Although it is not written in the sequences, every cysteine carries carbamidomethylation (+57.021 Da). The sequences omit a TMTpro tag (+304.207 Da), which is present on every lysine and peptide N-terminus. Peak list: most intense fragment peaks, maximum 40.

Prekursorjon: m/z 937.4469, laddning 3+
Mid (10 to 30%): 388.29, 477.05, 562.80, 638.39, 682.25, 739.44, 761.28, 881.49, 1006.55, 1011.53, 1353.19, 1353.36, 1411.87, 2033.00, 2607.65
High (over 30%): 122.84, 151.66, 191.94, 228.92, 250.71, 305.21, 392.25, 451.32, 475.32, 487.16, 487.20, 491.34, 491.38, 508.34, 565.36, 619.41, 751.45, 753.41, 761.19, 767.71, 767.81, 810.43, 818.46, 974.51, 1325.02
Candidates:
1) SPESLSS[Phospho]PAMEDLAMEWGGK 60%
2) SPESLS[Phospho]SPAMEDLAMEWGGK 25%
The peaks do not settle the modification site.
Species: Mus musculus
Explained peaks for the first candidate: y1 at 451.32 | y2 at 508.34 | y3 at 565.36 | y4 at 751.45 | y6 at 1011.53 | b1 at 392.25 | b5 at 818.46 | b7-98 at 974.51 | intact tag at 305.21

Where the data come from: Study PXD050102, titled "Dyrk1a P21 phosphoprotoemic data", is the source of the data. Sample organism: Mus musculus. Sample conditions: material: whole brain; time: postnatal day 21; extract: phosphopeptide immunoaffinity enrichment. Cleaved with trypsin. The mass spectrometer used was Orbitrap Fusion, with HCD as the fragmentation method.